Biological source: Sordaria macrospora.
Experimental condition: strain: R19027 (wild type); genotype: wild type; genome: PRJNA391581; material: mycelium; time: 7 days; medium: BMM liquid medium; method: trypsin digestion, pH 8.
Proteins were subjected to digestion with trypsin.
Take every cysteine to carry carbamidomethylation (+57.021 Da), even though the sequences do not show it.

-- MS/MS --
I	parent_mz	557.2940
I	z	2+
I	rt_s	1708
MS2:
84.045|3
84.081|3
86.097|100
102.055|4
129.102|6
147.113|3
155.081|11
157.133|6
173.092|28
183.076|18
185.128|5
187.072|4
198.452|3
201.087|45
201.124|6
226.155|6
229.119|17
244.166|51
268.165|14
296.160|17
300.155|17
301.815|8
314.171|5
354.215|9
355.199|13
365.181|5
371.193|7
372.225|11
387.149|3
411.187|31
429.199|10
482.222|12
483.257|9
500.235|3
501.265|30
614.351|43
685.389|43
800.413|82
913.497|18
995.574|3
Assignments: 147.113 = y1 +K, 244.166 = y2 +P, 372.225 = y3 +Q, 501.265 = y4 +E, 614.351 = y5 +I, 685.389 = y6 +A, 800.413 = y7 +D, 913.497 = y8 +I, 201.087 = b2 +EA, 314.171 = b3 +I, 429.199 = b4 +D, 500.235 = b5 +A, 129.102 = y1-H2O, 226.155 = y2-H2O, 354.215 = y3-H2O, 355.199 = y3-NH3, 483.257 = y4-H2O, 183.076 = b2-H2O, 296.160 = b3-H2O, 411.187 = b4-H2O, 482.222 = b5-H2O, 102.055 = a1, 173.092 = a2, 157.133 = int AI-CO, 185.128 = int AI, 187.072 = int DA, 201.124 = int ID-CO, 229.119 = int ID, 300.155 = int AID, 371.193 = int IEQ, 84.045 = imm. E-H2O, 84.081 = imm. K-NH3, 86.097 = imm. L/I
Leading candidate: EAIDAIEQPK
Confidence: firm, 99%
Modifications: none
Error: +1.9 ppm
Intensity explained: 93%
Bond coverage: 8 of 9
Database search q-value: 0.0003
Source protein: Elongation factor 1-alpha (TEF, Q09069)
Organism: Sordaria macrospora
Specificity: one end was not made by the enzyme
Order not shown by the fragments: E1-A2